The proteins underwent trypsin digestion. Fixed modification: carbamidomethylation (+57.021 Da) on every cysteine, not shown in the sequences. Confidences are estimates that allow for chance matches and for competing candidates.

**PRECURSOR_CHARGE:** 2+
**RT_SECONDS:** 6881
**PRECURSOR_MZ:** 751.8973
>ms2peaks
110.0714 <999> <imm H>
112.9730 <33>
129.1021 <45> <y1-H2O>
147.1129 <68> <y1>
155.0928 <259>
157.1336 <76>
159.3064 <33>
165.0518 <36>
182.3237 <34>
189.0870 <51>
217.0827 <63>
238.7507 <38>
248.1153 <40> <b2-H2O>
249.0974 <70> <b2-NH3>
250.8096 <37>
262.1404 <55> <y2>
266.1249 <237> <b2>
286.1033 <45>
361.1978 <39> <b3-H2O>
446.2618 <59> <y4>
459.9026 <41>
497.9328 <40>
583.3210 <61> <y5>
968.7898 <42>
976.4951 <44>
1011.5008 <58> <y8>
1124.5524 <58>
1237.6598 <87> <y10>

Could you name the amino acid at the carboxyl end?
Lysine (K).

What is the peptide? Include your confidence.
HQLLNQWHALDK, 0.99